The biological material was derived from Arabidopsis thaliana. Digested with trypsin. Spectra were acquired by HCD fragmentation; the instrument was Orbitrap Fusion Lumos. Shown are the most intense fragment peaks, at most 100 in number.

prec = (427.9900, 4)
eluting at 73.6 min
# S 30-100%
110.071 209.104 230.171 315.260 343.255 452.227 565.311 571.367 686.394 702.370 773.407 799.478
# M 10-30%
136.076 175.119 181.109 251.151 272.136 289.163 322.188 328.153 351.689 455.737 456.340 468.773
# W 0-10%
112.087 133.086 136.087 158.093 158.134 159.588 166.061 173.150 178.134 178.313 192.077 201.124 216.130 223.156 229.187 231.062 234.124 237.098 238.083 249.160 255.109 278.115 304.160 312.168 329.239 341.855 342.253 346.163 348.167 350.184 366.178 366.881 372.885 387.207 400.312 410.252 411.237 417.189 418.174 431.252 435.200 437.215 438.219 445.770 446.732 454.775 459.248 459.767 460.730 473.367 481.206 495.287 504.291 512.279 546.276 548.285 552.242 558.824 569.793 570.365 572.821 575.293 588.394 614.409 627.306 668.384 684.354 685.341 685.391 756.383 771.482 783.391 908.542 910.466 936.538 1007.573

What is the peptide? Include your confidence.
(+229.16)-ILDDLHAHLYNR, probability 99%

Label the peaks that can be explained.
imm H = 110.071, imm R-NH3 = 112.087, imm Y = 136.076, y1-NH3 = 158.093, y1 = 175.119, int. HA-CO = 181.109, int. HA = 209.104, int. LH-CO = 223.156, tag ion = 230.171, int. DD = 231.062, int. LH = 251.151, y2-NH3 = 272.136, int. YN = 278.115, y2 = 289.163, y7^3 = 304.160, a1 = 315.260, int. LHA = 322.188, y8^3 = 341.855, b1 = 343.255, int. HAH = 346.163, y5^2 = 351.689, int. DLH = 366.178, y6^2 = 387.207, y3-NH3 = 435.200, int. DLHA = 437.215, y3 = 452.227, y7^2 = 455.737, b2 = 456.340, int. LHAH = 459.248, b6-H2O^2 = 459.767, b6^2 = 468.773, int. DDLH = 481.206, b7-H2O^2 = 495.287, b7^2 = 504.291, y8^2 = 512.279, y4-NH3 = 548.285, y4 = 565.311, y9^2 = 569.793, b3 = 571.367, b8^2 = 572.821, y10^2 = 627.306, b4-H2O = 668.384, y5-NH3 = 685.341, b4 = 686.394, y5 = 702.370, y6-NH3 = 756.383, a5 = 771.482, y6 = 773.407, b5 = 799.478, a6 = 908.542, y7 = 910.466, b6 = 936.538, b7 = 1007.573

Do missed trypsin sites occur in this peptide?
None.

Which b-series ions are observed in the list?
b1, b2, b3, b4, b5, b6, b7 and b8.

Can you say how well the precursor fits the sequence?
m/z calculated: 427.9888. Resulting error: +2.9 ppm.

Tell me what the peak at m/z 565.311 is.
What appears at m/z 565.311 is y4, namely the last 4 residues (LYNR), charge 1+.